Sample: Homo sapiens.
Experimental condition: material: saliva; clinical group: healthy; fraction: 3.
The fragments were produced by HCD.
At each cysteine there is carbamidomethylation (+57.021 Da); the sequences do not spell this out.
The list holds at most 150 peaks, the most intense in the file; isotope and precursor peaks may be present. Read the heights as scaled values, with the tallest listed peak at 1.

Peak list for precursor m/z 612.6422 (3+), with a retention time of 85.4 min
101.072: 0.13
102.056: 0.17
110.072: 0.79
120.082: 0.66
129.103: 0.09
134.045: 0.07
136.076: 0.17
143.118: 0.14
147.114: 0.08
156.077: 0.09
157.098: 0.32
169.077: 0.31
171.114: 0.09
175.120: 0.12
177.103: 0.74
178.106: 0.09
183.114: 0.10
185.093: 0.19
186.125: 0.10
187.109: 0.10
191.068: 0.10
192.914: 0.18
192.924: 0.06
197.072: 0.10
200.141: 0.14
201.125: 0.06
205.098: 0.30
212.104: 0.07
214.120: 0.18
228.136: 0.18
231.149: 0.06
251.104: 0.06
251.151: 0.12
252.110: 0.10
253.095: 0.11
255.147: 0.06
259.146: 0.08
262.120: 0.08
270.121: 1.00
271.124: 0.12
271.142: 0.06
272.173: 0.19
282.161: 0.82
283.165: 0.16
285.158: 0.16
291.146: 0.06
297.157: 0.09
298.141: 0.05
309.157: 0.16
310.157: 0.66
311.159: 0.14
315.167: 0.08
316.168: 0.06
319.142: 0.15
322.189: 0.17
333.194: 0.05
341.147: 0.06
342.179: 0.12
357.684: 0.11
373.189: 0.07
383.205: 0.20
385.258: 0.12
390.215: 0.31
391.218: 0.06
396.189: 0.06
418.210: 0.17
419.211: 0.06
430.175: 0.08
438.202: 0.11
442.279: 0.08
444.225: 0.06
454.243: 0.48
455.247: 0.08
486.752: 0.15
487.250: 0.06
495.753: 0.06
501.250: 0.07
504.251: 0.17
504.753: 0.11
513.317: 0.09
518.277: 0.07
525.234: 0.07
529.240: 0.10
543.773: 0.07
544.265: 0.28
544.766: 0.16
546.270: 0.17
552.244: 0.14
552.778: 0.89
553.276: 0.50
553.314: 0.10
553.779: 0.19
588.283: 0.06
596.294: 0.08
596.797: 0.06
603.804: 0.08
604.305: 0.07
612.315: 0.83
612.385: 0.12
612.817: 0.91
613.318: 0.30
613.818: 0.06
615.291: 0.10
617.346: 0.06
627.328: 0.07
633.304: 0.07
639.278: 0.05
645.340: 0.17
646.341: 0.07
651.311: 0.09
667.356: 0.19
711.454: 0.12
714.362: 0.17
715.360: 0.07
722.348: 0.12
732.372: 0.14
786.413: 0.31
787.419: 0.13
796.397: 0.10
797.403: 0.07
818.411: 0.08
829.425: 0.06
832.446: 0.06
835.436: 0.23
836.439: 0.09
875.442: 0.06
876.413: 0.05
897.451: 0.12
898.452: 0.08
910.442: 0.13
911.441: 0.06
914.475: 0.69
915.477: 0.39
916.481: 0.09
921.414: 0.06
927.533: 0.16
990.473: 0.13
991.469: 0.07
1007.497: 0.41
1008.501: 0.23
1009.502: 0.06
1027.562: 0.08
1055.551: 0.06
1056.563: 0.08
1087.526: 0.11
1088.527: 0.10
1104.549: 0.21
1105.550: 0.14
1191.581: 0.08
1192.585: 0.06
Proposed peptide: GFGGVQVSPPNENVAIHN (high)
Calculated monoisotopic mass: 1834.8962 Da | Precursor mass error: +4.7 ppm | Residues whose order the peaks leave open: G1-F2, H17-N18
Assigned peaks: 101.072 is imm. Q | 102.056 is imm. E | 110.072 is imm. H | 120.082 is imm. F | 129.103 is int GV-CO | 143.118 is int VA-CO | 157.098 is int GV | 171.114 is int VA | 177.103 is a2 | 178.106 is a2 isotope | 185.093 is int SP | 186.125 is int NV-CO | 187.109 is int VS | 200.141 is int VQ-CO | 205.098 is b2 | 212.104 is int PN | 214.120 is int NV | 228.136 is int VQ | 251.151 is int IH | 252.110 is y2-H2O | 253.095 is y2-NH3 | 262.120 is b3 | 270.121 is y2 | 271.124 is y2 isotope | 285.158 is int GVQ | 291.146 is a4 | 297.157 is int QVS-H2O | 309.157 is int PPN | 315.167 is int QVS | 319.142 is b4 | 322.189 is int AIH | 341.147 is int PNE | 342.179 is int GGVQ | 383.205 is y3 | 390.215 is a5 | 391.218 is a5 isotope | 396.189 is int SPPN | 418.210 is b5 | 419.211 is b5 isotope | 438.202 is int PPNE | 454.243 is y4 | 455.247 is y4 isotope | 504.251 is y9++ | 504.753 is y9++ isotope | 518.277 is a6 | 529.240 is b6-NH3 | 543.773 is y10-H2O++ | 544.265 is y10-NH3++ | 544.766 is y10-NH3++ isotope | 546.270 is b6 | 552.244 is int PPNEN | 552.778 is y10++ | 553.276 is y10++ isotope | 553.314 is y5 | 553.779 is y10++ 2nd isotope | 596.294 is y11++ | 596.797 is y11++ isotope | 617.346 is a7 | 627.328 is b7-H2O | 645.340 is b7 | 646.341 is b7 isotope | 651.311 is int PPNENV | 667.356 is y6 | 714.362 is b8-H2O | 715.360 is b8-H2O isotope | 732.372 is b8 | 796.397 is y7 | 797.403 is y7 isotope | 829.425 is b9 | 910.442 is y8 | 911.441 is y8 isotope | 990.473 is y9-NH3 | 991.469 is y9-NH3 isotope | 1007.497 is y9 | 1008.501 is y9 isotope | 1009.502 is y9 2nd isotope | 1087.526 is y10-NH3 | 1088.527 is y10-NH3 isotope | 1104.549 is y10 | 1105.550 is y10 isotope | 1191.581 is y11 | 1192.585 is y11 isotope